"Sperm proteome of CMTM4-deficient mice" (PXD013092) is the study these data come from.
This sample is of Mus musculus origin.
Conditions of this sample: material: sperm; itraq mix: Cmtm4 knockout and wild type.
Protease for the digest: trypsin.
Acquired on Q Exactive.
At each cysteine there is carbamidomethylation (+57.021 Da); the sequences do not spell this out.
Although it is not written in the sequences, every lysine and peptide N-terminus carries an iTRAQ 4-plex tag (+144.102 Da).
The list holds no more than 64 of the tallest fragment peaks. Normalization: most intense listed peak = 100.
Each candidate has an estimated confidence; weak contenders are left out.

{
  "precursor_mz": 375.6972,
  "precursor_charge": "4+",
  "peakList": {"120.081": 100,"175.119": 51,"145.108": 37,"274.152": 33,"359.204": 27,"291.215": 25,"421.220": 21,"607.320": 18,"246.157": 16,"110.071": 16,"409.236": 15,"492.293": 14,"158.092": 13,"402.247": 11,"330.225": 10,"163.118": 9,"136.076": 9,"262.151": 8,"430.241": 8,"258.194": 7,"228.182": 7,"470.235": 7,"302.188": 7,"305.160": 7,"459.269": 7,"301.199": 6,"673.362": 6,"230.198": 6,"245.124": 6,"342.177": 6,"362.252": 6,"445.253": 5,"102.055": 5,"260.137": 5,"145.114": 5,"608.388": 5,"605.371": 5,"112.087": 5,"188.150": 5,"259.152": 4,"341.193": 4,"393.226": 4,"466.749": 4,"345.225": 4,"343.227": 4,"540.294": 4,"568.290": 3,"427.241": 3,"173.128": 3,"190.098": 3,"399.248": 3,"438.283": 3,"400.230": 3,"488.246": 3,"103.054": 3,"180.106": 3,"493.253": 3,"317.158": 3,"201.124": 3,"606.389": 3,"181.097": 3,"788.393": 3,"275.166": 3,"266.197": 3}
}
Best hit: EFFN[Deamidated]GKEPSR
Confidence: 99%
Theoretical neutral mass: 1498.7660 Da
Precursor error: -4.2 ppm
Explained intensity: 64%
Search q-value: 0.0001
Fragment assignments:
- Imm-E, 102.055
- Imm-R-NH3, 112.087
- Imm-F, 120.081
- intact tag, 145.108
- y1-NH3, 158.092
- y1, 175.119
- y3^2, 180.106
- y2-NH3, 245.124
- a1, 246.157
- y2, 262.151
- b1, 274.152
- GK internal, 330.225
- y3-H2O, 341.193
- y3-NH3, 342.177
- y3, 359.204
- a2, 393.226
- y6-H2O^2, 400.230
- KE internal, 402.247
- y6^2, 409.236
- b2, 421.220
- N[Deamidated]GK internal, 445.253
- GKE internal, 459.269
- y7^2, 466.749
- y4-H2O, 470.235
- y4, 488.246
- b3, 568.290